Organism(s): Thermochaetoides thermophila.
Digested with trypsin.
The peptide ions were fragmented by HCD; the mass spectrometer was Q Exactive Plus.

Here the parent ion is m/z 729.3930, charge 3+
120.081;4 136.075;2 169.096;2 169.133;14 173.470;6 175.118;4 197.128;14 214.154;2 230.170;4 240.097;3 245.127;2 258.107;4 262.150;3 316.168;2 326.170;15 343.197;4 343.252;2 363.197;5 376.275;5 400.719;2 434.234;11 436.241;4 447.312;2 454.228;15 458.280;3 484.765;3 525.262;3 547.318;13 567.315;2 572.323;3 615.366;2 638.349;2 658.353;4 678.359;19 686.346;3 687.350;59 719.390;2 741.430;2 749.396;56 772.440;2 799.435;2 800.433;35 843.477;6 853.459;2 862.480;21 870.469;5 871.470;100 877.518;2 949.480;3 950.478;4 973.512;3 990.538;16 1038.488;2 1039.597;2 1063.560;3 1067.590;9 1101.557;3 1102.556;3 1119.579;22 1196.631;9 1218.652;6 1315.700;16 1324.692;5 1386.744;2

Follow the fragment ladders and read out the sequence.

Precursor neutral mass is 2185.157 Da (m/z 729.3930, charge state 3+).

The y-ion series, read from the C-terminus, with a start of 19.018 (water plus a proton):
y1 175.118: +156.100 = R
y2 262.150: +87.032 = S
y3 363.197: +101.047 = T
y4 434.234: +71.037 = A
y5 547.318: +113.084 = L/I
y6 678.359: +131.041 = M
y7 749.396: +71.037 = A
y8 862.480: +113.084 = L/I
y9 990.538: +128.058 = Q
y10 1119.579: +129.041 = E
y11 1218.652: +99.073 = V
y12 1315.700: +97.048 = P
y13 1386.744: +71.044 = A
Gap between the last y ion and the whole peptide (MH+): 799.42 = a gap of unknown composition

b fragments, read from the N-terminus, starting with one proton (1.007):
b1 343.252: +342.245 = L/I with the terminal +229.16
b2 458.280: +115.028 = D
b3 572.323: +114.043 = N
b4 687.350: +115.027 = D
b5 800.433: +113.083 = L/I
b6 871.470: +71.037 = A
b8 1067.590: +196.120 = a gap that could be P + V
b9 1196.631: +129.041 = E
b10 1324.692: +128.061 = Q

Matched peptide: [TMT6plex]-LDNDIAPVEQIAMLATSR. Calculated mass: 2185.162 Da. Telling L from I takes more than these masses.

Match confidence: 99%
Peak annotations:
871.470 → b6
687.350 → b4
749.396 → y7
800.433 → b5
1119.579 → y10
862.480 → y8
678.359 → y6
990.538 → y9
1315.700 → y12
326.170 → internal PVE
454.228 → internal PVEQ
169.133 → internal PV-CO
197.128 → internal PV
547.318 → y5
434.234 → y4
1067.590 → b8
1196.631 → b9
843.477 → a6
1218.652 → y11
1324.692 → b10
363.197 → y3
658.353 → y12++
175.118 → y1
258.107 → internal EQ
230.170 → cleaved tag
458.280 → b2
973.512 → y9-NH3
572.323 → b3
240.097 → internal EQ-H2O
1102.556 → y10-NH3
262.150 → y2
567.315 → internal PVEQI
772.440 → a5
245.127 → y2-NH3
343.252 → b1
316.168 → internal IAM
853.459 → b6-H2O
169.096 → internal AP
1039.597 → a8
1386.744 → y13
638.349 → internal PVEQIA